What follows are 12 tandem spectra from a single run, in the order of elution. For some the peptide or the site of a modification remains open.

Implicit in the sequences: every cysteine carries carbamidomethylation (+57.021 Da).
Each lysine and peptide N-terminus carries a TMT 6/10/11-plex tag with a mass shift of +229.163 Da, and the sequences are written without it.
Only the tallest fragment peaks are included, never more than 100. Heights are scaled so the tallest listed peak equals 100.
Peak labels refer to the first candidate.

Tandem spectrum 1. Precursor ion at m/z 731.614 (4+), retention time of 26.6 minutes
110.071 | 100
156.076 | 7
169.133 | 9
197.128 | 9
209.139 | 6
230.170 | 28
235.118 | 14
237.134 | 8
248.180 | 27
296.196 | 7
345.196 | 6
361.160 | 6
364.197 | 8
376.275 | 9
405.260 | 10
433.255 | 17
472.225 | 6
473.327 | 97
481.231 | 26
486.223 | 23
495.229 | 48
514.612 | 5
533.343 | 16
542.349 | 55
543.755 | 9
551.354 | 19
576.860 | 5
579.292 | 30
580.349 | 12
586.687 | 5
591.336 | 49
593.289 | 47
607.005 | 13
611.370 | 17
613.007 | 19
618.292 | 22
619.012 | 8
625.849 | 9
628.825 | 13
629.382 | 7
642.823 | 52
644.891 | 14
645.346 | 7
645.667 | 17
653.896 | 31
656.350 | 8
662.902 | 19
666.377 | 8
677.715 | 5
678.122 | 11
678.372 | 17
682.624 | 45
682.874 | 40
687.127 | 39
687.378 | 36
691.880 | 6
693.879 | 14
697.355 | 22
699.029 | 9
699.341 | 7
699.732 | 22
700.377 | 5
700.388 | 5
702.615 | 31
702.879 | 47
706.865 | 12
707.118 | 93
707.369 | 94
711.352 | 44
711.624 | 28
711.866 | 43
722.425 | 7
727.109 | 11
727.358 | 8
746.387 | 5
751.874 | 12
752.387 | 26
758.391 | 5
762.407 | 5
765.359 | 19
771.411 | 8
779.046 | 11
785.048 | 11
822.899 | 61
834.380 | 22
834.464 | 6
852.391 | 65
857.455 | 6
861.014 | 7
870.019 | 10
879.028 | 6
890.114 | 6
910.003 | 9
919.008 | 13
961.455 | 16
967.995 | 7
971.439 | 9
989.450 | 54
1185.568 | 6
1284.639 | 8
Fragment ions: y1 376.28, y2 473.33, y4 727.36, y6^2+ 591.34, y9^2+ 751.87, y13^2+ 968.00, y13^3+ 645.67, b1 345.20, b4 618.29, b5 765.36, b6 852.39, b7 989.45, b7^2+ 495.23, b8^2+ 543.76, b9 1185.57, b9^2+ 593.29, b10 1284.64, b10^2+ 642.82, b11^2+ 711.35, y3-H3PO4 542.35, y4-H3PO4 629.38, y7-H3PO4^2+ 625.85, y9-H3PO4^2+ 702.88, y10-H3PO4^2+ 771.41, y13-H3PO4^2+ 919.01, b6-H2O 834.38, b7-H2O 971.44, b7-H2O^2+ 486.22, b14-H3PO4^2+ 822.90, a7 961.46, precursor-H3PO4^4+ 707.12, precursor-H2O^4+ 727.11, int PV-CO 169.13, int PV 197.13, int VH-CO 209.14, int HP 235.12, int VH 237.13, int PVV 296.20, int HPVV 433.26, Imm-H 110.07, tag ion 230.17, precursor-H3PO4^4+ isotope 707.37
Best hit: DSGEFSHPVVHPGS[Phospho]PKSS[Phospho]PK - more likely than not, 75% / DSGEFSHPVVHPGS[Phospho]PKS[Phospho]SPK - less likely, 20%
From protein: Uncharacterized protein acin1a isoform X1 (acin1a, A0A8M2BIJ9)

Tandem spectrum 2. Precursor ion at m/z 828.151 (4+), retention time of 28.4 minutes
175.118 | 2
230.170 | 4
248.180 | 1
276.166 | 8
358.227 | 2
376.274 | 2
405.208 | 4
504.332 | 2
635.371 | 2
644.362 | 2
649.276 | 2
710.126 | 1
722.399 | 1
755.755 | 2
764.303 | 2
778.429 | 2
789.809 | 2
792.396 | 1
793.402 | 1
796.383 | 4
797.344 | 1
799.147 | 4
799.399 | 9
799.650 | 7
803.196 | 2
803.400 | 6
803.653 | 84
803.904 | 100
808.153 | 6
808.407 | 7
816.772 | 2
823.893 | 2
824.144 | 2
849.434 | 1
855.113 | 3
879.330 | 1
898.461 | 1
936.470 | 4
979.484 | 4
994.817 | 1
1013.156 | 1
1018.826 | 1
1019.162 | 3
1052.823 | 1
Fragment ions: y1 175.12, y2 276.17, y3 405.21, y5 649.28, y6 764.30, y7 879.33, b1 358.23, b9^2+ 792.40, b18^3+ 849.43, precursor-H3PO4^4+ 803.65, precursor-NH3^4+ 823.89, tag ion 230.17, precursor-H3PO4^4+ isotope 803.90, precursor-NH3^4+ isotope 824.14
Best hit: QIAQS[Phospho]KEEMSIARPHVSDDEDETR - about even, 50% / QIAQSKEEMSIARPHVS[Phospho]DDEDETR - less likely, 25% / QIAQSKEEMS[Phospho]IARPHVSDDEDETR - less likely, 15%
From protein: Si:dkey-67c22.2 (sona, A0A8N7UZ56)

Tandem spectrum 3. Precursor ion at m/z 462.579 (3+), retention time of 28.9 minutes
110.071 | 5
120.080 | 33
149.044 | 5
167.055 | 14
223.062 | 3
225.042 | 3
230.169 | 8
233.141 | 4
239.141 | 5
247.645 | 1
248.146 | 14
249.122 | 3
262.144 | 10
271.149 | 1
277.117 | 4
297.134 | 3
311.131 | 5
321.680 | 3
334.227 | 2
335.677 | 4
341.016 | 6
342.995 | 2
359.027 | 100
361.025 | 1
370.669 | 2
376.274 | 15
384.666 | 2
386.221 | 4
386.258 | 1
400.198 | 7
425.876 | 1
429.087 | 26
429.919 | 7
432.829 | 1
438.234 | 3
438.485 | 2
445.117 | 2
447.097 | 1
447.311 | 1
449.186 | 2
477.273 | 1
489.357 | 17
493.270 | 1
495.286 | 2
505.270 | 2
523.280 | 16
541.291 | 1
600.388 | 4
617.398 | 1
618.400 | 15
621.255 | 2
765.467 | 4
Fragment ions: y1 376.27, y2 489.36, y3 618.40, y4 765.47, y6^2+ 495.29, b3 621.26, b3^2+ 311.13, b4^2+ 384.67, b5^2+ 449.19, y3-H2O 600.39, b2-H3PO4 386.22, b3-H3PO4 523.28, b3-H3PO4^2+ 262.14, b4-H3PO4^2+ 335.68, b5-H3PO4^2+ 400.20, precursor-H3PO4^3+ 429.92, int FE-CO 249.12, int FE 277.12, Imm-H 110.07, Imm-F 120.08, tag ion 230.17
Best hit: S[Phospho]SHFELK - more likely than not, 70% / SS[Phospho]HFELK - less likely, 25%
From protein: Semaphorin-4G (sema4gb, A0A8M1RFA4)

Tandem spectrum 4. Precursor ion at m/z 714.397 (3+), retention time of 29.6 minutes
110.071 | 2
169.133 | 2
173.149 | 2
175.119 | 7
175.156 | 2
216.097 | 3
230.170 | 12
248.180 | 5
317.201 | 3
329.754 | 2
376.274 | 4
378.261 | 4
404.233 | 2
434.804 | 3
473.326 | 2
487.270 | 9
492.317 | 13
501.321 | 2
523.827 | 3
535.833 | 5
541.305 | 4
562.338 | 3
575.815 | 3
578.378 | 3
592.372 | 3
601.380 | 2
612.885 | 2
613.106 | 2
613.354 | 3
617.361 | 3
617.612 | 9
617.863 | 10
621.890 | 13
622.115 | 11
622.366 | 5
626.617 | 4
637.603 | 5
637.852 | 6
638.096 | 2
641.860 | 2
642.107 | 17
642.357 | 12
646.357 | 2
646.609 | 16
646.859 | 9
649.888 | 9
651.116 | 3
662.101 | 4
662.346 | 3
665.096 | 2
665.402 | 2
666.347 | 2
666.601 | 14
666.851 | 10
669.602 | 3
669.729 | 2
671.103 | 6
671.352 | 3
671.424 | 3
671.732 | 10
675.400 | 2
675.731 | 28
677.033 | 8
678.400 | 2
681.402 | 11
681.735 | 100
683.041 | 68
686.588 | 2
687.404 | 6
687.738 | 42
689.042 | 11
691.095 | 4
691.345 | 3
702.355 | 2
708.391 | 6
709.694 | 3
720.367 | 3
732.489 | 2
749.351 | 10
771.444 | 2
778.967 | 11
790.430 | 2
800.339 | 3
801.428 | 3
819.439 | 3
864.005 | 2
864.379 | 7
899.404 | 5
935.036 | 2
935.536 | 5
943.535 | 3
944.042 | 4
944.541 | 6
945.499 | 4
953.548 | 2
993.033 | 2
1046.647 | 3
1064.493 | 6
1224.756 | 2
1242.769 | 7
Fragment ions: y1 175.12, y4 732.49, y7 1046.65, y7^2+ 523.83, y9 1242.77, y9^2+ 621.89, y10^2+ 671.42, y12^2+ 778.97, b1 317.20, b2 404.23, b5 800.34, b6 899.40, y9-H2O 1224.76, y9-H2O^2+ 612.89, y14-H3PO4^2+ 864.01, b3-H3PO4 487.27, b5-H3PO4 702.36, b6-H3PO4 801.43, b14-H3PO4^2+ 935.04, precursor-H3PO4^3+ 681.74, precursor-H2O^3+ 708.39, tag ion 230.17
Best hit: SST[Phospho]SQVPVSQVSIKR - highly likely, 85% / SSTS[Phospho]QVPVSQVSIKR - less likely, 5% / SS[Phospho]TSQVPVSQVSIKR - less likely, 5%
Cleavages seen: 8 of 14
From protein: Keratin, type I cytoskeletal 18 (krt18, Q7ZTS4)

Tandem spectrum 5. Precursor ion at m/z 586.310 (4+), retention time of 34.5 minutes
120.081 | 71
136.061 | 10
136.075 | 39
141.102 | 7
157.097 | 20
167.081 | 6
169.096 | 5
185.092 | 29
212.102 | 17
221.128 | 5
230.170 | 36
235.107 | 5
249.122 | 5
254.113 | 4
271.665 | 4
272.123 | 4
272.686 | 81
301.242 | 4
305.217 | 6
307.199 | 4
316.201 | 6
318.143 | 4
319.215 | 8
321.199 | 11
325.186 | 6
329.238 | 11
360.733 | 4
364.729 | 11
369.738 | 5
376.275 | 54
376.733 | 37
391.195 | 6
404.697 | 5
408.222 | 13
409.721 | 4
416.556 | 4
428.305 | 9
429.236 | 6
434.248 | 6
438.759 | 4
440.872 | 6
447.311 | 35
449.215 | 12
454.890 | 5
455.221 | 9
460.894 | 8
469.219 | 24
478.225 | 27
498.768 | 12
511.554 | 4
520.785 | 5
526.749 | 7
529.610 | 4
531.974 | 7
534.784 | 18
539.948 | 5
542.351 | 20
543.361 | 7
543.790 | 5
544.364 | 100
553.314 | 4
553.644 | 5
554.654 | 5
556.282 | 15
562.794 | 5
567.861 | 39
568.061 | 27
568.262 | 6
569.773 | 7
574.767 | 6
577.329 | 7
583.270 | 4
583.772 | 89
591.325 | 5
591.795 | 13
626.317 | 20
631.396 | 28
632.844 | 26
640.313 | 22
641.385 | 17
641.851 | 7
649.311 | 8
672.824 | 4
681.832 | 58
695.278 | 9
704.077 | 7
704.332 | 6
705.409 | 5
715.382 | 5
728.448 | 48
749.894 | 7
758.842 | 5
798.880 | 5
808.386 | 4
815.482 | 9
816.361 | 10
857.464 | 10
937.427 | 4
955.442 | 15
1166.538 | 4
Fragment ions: y1 376.28, y2 447.31, y3 544.36, y3^2+ 272.69, y4 631.40, y4^2+ 316.20, y5 728.45, y5^2+ 364.73, y6 815.48, b6 955.44, b6^2+ 478.23, b7^2+ 526.75, b8 1166.54, b8^2+ 583.77, y4-H2O^2+ 307.20, b3-H3PO4^2+ 271.67, b4-H3PO4 641.39, b4-H3PO4^2+ 321.20, b5-H2O 808.39, b5-H2O^2+ 404.70, b6-H3PO4 857.46, b6-H2O 937.43, b6-H3PO4^2+ 429.24, b6-H2O^2+ 469.22, b8-H3PO4^2+ 534.78, b8-H2O^2+ 574.77, b9-H3PO4^2+ 591.33, b10-H3PO4^2+ 641.85, b10-H2O^2+ 681.83, b11-H3PO4^2+ 715.38, b12-H2O^2+ 798.88, int PA-CO 141.10, int SP-CO 157.10, int SP-H2O 167.08, int PA 169.10, int SP 185.09, int PN 212.10, int TF-CO 221.13, int FS 235.11, int TF 249.12, int SPS-H2O 254.11, int SPS 272.12, int PNI 325.19, Imm-F 120.08, tag ion 230.17
Best hit: RSS[Phospho]VSEPNITFSPSPAK - more likely than not, 70% / RS[Phospho]SVSEPNITFSPSPAK - less likely, 25%
From protein: E3 ubiquitin-protein ligase TRIP12 (trip12, F1RCR6)

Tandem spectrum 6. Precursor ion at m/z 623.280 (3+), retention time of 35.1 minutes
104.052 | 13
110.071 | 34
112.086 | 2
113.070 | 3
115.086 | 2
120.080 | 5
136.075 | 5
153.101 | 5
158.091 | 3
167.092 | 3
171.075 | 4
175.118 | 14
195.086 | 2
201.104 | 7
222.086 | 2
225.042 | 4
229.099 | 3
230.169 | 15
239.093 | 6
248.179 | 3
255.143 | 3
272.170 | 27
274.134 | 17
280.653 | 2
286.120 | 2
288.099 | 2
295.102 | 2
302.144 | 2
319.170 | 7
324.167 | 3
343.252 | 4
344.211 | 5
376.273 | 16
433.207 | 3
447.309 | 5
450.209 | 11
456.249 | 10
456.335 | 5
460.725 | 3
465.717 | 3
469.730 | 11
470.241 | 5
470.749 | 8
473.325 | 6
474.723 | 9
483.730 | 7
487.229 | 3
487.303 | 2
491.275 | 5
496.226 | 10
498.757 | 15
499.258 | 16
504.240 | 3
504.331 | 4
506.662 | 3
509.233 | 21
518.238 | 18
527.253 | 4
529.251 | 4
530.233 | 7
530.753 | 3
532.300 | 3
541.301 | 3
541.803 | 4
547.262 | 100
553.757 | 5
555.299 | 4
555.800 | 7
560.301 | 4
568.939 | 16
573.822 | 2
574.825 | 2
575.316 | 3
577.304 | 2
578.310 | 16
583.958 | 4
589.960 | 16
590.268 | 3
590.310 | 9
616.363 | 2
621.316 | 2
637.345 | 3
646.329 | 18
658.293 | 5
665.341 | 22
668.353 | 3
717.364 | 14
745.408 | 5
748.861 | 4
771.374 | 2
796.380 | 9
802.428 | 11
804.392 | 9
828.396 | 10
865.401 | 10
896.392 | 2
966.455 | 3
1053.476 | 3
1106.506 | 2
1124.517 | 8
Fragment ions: y1 175.12, y3 319.17, y4 450.21, y5 547.26, y5^2+ 274.13, y6 646.33, y7 717.36, y8 804.39, b1 344.21, b2 491.28, b3 578.31, b4 665.34, b5 796.38, y1-NH3 158.09, y3-NH3 302.14, y5-H2O 529.25, y5-NH3 530.23, b3-H2O 560.30, b6-H3PO4 865.40, b7-H3PO4 966.46, b8-H3PO4 1053.48, b9-H3PO4 1124.52, a4 637.35, int PMG 286.12, Imm-M 104.05, Imm-R-NH3 112.09, Imm-F 120.08, tag ion 230.17
Best hit: NFSSMS[Phospho]TSAVPMGSR - highly likely, 90% / NFSSMST[Phospho]SAVPMGSR - less likely, 5%
Cleavages seen: 12 of 14
From protein: Keratin 5 (krt5, F1QV31)

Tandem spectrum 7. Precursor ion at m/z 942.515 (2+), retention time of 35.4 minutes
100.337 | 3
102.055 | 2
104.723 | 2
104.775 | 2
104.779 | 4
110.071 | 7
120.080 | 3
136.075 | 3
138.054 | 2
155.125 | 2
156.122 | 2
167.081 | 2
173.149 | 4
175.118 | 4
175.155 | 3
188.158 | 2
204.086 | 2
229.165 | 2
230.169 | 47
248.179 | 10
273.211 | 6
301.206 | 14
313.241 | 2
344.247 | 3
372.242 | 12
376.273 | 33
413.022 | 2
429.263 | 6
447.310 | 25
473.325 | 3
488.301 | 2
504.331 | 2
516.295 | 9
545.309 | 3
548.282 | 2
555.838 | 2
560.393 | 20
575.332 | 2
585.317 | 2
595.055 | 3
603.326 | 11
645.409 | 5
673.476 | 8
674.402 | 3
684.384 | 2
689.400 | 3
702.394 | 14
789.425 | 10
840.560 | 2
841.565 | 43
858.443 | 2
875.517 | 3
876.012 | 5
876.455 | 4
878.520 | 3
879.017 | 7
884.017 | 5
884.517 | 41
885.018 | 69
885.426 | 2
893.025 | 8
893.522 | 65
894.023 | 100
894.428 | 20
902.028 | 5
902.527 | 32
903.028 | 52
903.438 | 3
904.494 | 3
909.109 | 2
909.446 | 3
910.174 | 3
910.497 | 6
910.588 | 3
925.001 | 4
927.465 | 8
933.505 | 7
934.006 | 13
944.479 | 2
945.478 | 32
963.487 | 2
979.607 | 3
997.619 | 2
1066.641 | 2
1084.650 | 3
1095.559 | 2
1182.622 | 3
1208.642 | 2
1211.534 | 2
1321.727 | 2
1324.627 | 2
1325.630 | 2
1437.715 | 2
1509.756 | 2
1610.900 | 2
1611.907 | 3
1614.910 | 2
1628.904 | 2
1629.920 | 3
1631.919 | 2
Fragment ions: y1 376.27, y2 447.31, y3 560.39, y4 673.48, y6 841.57, y9 1182.62, b1 301.21, b2 372.24, b3 429.26, b4 516.30, b5 603.33, b6 702.39, b7 789.43, b8 876.46, b11 1211.53, b12 1324.63, b13 1437.72, y7-H3PO4 910.59, y8-H3PO4 997.62, y9-H3PO4 1084.65, b5-H2O 585.32, b6-H2O 684.38, b8-H2O 858.44, b9-H3PO4 945.48, a1 273.21, a2 344.25, a4 488.30, a5 575.33, a6 674.40, precursor-H3PO4^2+ 893.52, precursor-H2O^2+ 933.51, tag ion 230.17, precursor-H3PO4^2+ isotope 894.02, precursor-H2O^2+ isotope 934.01, b12 isotope 1325.63
Best hit: AAGSSVSSS[Phospho]PALLAK - almost certain, 98%
Cleavages seen: 13 of 14
From protein: DENN domain-containing protein 4C isoform X1 (dennd4c, A0A8M2BE44)

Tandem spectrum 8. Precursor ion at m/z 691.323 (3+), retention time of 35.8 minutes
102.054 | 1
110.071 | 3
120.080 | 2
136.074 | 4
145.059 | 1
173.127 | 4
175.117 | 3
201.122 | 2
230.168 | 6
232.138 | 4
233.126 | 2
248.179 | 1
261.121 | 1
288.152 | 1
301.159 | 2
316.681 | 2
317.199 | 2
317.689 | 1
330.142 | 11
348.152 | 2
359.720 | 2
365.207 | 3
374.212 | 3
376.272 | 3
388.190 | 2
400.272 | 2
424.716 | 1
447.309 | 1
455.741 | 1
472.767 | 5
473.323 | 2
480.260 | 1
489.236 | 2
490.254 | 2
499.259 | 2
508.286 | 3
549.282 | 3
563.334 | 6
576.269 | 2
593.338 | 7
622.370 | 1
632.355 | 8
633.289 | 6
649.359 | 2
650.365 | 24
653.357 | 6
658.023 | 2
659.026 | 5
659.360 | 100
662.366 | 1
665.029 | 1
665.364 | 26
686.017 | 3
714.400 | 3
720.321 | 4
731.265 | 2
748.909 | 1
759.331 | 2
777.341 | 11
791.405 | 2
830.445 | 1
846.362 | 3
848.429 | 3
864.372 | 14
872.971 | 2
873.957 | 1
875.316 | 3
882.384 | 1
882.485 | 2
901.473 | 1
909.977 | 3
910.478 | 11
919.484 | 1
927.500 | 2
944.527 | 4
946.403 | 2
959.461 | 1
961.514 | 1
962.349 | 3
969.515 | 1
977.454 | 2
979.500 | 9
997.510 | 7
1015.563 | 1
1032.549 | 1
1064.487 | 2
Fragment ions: y1 175.12, y7 731.27, y9 875.32, y10 962.35, b2 400.27, b3 563.33, b4 650.37, b6 910.48, b7 997.51, y3-H3PO4 301.16, y4-H3PO4 388.19, y5-H3PO4 489.24, y6-H3PO4 576.27, y7-H3PO4 633.29, y8-H3PO4 720.32, y9-H3PO4 777.34, y10-H3PO4 864.37, y11-H3PO4 977.45, y12-H3PO4 1064.49, b4-H2O 632.36, b7-H2O 979.50, a4 622.37, a6 882.49, a7 969.52, int SIS 288.15, int YSP-H2O 330.14, int YSP 348.15, Imm-Y 136.07, tag ion 230.17
Best hit: GLYSPYSISGSGSTSGS[Phospho]R - more likely than not, 70% / GLYSPYSISGSGSTS[Phospho]GSR - less likely, 25%
From protein: Plectin (pleca, A0A8M9P1W1)

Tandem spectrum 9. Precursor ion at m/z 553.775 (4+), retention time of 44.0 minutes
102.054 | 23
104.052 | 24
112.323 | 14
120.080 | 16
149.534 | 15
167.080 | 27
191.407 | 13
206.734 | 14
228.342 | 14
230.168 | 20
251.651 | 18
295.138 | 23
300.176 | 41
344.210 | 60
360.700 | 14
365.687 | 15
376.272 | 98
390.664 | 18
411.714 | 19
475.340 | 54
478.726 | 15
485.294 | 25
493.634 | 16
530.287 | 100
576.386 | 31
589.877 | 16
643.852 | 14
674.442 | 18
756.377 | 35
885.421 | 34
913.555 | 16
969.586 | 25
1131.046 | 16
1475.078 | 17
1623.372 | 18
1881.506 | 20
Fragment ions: y1 376.27, y2 475.34, y3 576.39, b1 344.21, b2 530.29, b4 756.38, b5 885.42, y5-H2O^2+ 411.71, y8-H3PO4 969.59, y8-H3PO4^2+ 485.29, Imm-E 102.05, Imm-M 104.05, tag ion 230.17
Best hit: NWPEEMEGGIS[Phospho]PTVK - almost certain, 98%
Cleavages seen: 7 of 14
From protein: Nuclear factor 1 C-type isoform X1 (nfic, A0AC58G9I3)

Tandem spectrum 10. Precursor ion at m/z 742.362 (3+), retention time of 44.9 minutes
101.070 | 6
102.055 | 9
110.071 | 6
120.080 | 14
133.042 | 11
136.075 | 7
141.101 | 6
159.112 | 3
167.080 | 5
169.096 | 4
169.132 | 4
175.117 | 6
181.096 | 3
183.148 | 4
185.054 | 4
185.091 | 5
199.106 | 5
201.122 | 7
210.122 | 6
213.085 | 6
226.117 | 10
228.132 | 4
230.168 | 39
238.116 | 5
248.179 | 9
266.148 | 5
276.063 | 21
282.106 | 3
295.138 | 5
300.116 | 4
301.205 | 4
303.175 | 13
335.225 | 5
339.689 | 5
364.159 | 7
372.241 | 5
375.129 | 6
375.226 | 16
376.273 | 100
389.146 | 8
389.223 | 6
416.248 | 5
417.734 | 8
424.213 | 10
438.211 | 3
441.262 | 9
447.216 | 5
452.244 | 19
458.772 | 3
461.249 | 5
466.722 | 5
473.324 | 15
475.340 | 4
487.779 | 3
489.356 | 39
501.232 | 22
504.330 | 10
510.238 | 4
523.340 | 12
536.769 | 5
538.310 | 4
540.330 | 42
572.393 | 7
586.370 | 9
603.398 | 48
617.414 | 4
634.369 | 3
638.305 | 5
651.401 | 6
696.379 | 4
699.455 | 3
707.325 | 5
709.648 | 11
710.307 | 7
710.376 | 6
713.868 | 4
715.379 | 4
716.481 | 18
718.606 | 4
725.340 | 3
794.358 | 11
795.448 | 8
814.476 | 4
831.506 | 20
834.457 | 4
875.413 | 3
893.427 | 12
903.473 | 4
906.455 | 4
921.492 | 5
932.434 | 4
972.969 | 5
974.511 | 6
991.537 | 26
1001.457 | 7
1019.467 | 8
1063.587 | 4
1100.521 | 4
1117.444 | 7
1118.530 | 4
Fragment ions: y1 376.27, y2 489.36, y3 603.40, y4 716.48, y5 831.51, y6 991.54, b1 301.21, b2 372.24, b4 638.31, b5 725.34, y3-NH3 586.37, y4-NH3 699.46, y5-NH3 814.48, y6-NH3 974.51, b3-H3PO4 441.26, b4-H3PO4 540.33, b5-H2O 707.33, b6-H3PO4 794.36, b7-H3PO4 893.43, b9-H2O 1117.44, int LN 228.13, int CD 276.06, int VCD 375.13, int CDL 389.15, Imm-C(cam) 133.04, tag ion 230.17
Best hit: AAS[Phospho]VSS[Phospho]VGSVCDLNLK - more likely than not, 80% / AAS[Phospho]VS[Phospho]SVGSVCDLNLK - less likely, 20%
From protein: Filamin-B isoform X1 (flnba, A0AC58GU10)

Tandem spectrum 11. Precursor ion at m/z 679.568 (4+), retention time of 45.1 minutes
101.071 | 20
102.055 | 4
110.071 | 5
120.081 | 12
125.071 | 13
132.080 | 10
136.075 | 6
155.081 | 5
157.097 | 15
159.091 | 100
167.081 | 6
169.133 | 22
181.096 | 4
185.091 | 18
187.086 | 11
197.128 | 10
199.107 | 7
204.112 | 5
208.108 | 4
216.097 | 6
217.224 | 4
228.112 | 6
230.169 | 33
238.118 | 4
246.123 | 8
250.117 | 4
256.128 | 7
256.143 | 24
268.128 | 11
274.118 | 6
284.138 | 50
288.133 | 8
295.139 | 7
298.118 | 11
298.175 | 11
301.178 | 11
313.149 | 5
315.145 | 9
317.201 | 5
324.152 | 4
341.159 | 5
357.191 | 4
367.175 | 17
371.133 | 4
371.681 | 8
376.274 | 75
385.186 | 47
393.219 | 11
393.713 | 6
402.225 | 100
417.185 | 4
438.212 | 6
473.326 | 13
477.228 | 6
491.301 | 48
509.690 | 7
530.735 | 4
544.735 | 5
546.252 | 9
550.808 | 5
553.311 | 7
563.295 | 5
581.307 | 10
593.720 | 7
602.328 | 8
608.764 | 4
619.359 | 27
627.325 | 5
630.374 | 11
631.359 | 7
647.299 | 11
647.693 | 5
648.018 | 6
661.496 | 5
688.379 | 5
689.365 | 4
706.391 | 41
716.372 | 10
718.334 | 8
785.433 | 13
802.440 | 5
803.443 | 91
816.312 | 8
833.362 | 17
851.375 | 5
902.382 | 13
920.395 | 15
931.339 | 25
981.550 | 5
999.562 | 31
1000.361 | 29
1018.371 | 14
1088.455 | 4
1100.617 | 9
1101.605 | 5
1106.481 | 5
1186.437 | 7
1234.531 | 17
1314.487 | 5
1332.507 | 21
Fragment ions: y1 376.27, y2 491.30, y3 619.36, y4 706.39, y5 803.44, y5^2+ 402.23, y7 999.56, y8 1100.62, y8^2+ 550.81, b1 317.20, b2 477.23, b5 816.31, b6 931.34, b7 1018.37, b9 1332.51, y3-NH3 602.33, y3-H2O^2+ 301.18, y4-H2O 688.38, y4-NH3 689.37, y5-H2O 785.43, y5-H2O^2+ 393.22, y5-NH3^2+ 393.71, y7-H2O 981.55, b3-H3PO4 546.25, b4-H3PO4 647.30, b5-H3PO4 718.33, b6-H3PO4 833.36, b7-H3PO4 920.40, b7-H2O 1000.36, b8-H3PO4 1106.48, b8-H2O 1186.44, b9-H3PO4 1234.53, b9-H2O 1314.49, int PS-CO 157.10, int PS-H2O 167.08, int PV-CO 169.13, int TP-H2O 181.10, int PS 185.09, int PV 197.13, int TP 199.11, int SQ 216.10, int SW-CO 246.12, int PW-CO 256.14, int SW 274.12, int PW 284.14, int WT 288.13, int PSQ-H2O 295.14, int TPV 298.18, int PSQ 313.15, int WQ 315.15, int PWT-H2O 367.18, int PWT 385.19, int PWTPV 581.31, Imm-Q 101.07, Imm-W 159.09, tag ion 230.17
Best hit: SCS[Phospho]TADSWQPWTPVPSQDK - highly likely, 90% / SCST[Phospho]ADSWQPWTPVPSQDK - less likely, 5%
Cleavages seen: 13 of 18
From protein: Uncharacterized protein isoform X1 (plekha2, A0AC58G5P4)

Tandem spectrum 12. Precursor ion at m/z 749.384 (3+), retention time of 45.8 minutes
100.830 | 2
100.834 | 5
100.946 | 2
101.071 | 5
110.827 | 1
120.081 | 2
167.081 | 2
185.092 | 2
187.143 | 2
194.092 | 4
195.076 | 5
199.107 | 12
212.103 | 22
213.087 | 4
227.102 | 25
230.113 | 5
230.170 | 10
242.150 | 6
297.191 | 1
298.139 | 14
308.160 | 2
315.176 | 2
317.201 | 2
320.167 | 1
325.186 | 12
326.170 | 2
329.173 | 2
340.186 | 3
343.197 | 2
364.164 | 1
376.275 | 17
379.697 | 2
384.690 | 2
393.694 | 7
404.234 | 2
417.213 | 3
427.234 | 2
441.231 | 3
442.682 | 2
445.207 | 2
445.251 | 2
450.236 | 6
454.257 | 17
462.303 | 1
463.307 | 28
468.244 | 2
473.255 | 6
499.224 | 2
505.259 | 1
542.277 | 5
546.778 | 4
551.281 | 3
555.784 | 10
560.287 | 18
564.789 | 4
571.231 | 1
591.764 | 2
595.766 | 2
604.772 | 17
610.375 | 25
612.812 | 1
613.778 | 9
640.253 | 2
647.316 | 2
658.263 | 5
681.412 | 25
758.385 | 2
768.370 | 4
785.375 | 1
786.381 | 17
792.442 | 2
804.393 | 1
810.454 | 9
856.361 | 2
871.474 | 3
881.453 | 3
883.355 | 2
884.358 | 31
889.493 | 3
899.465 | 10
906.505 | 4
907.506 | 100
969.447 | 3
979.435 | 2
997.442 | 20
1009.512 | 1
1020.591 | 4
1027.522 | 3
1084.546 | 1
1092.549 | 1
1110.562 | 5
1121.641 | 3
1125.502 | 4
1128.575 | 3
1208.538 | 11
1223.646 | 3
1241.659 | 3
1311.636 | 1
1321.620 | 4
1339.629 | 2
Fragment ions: y1 376.28, y2 463.31, y3 610.38, y4 681.41, y5 810.45, y6 907.51, y6^2+ 454.26, y7 1020.59, y8 1121.64, b1 317.20, b2 404.23, b3 571.23, b4 658.26, b6 884.36, b7 997.44, b8 1125.50, b10 1339.63, y5-H2O 792.44, y6-H2O 889.49, y6-H2O^2+ 445.25, b3-H3PO4 473.26, b4-H3PO4 560.29, b4-H2O 640.25, b6-H3PO4 786.38, b7-H3PO4 899.47, b7-H2O 979.44, b8-H3PO4 1027.52, b9-H3PO4 1128.58, b9-H2O 1208.54, b10-H3PO4 1241.66, b10-H2O 1321.62, a6 856.36, a7 969.45, a10 1311.64, int SP-H2O 167.08, int SP 185.09, int PE-CO 199.11, int QT-H2O 212.10, int PE 227.10, int QT 230.11, int LQ 242.15, int PEA 298.14, int LQT-H2O 325.19, int PEL 340.19, int LQT 343.20, int TLPE 441.23, int PEAF 445.21, int PELQ 468.24, Imm-Q 101.07, Imm-F 120.08, tag ion 230.17
Best hit: SSS[Phospho]SPELQTLPEAFSK - more likely than not, 75% / SSSS[Phospho]PELQTLPEAFSK - less likely, 15% / SS[Phospho]SSPELQTLPEAFSK - less likely, 10%
From protein: Tuberin (tsc2, A0A8M9PW15)

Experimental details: Sample organism: Danio rerio. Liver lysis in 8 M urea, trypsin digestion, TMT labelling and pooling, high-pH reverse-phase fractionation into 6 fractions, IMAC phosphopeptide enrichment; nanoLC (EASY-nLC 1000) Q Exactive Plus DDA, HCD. Sample conditions: material: liver; extract: IMAC phosphopeptide enrichment; tmt mix: wild type and elovl6 knockout livers. The peptides come from proteins digested with trypsin. Spectra were recorded on Q Exactive Plus using HCD fragmentation.